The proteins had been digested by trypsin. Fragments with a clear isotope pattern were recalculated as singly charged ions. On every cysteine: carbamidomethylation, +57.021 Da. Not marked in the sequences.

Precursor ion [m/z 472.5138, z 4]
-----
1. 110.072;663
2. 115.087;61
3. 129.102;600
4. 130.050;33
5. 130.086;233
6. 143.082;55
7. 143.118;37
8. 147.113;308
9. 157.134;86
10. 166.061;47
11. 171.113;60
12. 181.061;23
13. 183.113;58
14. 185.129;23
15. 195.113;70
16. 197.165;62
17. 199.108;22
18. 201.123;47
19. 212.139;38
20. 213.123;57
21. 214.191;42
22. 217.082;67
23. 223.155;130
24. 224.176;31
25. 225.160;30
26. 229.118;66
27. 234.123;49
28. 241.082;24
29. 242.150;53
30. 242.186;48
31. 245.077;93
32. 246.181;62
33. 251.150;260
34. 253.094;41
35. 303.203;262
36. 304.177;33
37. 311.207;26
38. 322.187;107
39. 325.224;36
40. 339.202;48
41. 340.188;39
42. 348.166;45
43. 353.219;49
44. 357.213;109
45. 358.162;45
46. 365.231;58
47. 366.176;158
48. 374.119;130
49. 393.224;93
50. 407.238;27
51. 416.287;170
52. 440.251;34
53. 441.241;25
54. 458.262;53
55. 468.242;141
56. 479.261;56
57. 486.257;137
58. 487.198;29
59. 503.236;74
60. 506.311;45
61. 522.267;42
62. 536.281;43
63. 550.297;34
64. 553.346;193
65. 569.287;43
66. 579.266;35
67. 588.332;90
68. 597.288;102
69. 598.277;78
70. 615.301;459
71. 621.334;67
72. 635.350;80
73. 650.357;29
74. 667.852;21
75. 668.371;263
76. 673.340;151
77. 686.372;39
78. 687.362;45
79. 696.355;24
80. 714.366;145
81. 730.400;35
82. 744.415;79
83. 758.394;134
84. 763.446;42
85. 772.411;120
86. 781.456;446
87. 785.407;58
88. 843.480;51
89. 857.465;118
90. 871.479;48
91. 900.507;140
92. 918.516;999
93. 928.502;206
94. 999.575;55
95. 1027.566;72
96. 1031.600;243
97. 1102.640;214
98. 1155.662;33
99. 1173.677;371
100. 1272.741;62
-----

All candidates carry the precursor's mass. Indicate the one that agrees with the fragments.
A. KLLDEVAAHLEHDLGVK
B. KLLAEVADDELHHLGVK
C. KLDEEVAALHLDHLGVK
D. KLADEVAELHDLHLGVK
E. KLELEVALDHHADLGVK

Answer C: KLDEEVAALHLDHLGVK.

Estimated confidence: 0.99
Marked peaks:
* 110.072 = H immonium
* 115.087 = int(AA-28)
* 129.102 = y1-18
* 130.086 = y1-17
* 143.082 = int(AA)
* 143.118 = int(VA-28)
* 147.113 = y1
* 157.134 = int(AL-28)
* 171.113 = int(VA)
* 185.129 = int(AL)
* 201.123 = int(LD-28)
* 214.191 = a2
* 217.082 = int(DE-28)
* 223.155 = int(LH-28)
* 224.176 = b2-18
* 225.160 = b2-17
* 229.118 = int(LD)
* 242.150 = int(VAA)
* 242.186 = b2
* 245.077 = int(DE)
* 246.181 = y2
* 251.150 = int(LH)
* 253.094 = int(DH)
* 303.203 = y3
* 322.187 = int(ALH)
* 339.202 = b3-18
* 340.188 = b3-17
* 357.213 = b3
* 358.162 = int(LDE)
* 366.176 = int(HLD)
* 374.119 = int(DEE)
* 393.224 = int(AALH)
* 407.238 = int(HLGV)
* 416.287 = y4
* 458.262 = a4
* 468.242 = b4-18
* 479.261 = int(LHLD)
* 486.257 = b4
* 503.236 = int(HLDH)
* 553.346 = y5
* 597.288 = b5-18
* 598.277 = b5-17
* 615.301 = b5
* 650.357 = y6-18
* 667.852 = b12(2+)
* 668.371 = y6
* 686.372 = a6
* 696.355 = b6-18
* 714.366 = b6
* 763.446 = y7-18
* 781.456 = y7
* 785.407 = b7
* 900.507 = y8-18
* 918.516 = y8
* 1031.600 = y9
* 1102.640 = y10
* 1155.662 = y11-18
* 1173.677 = y11
* 1272.741 = y12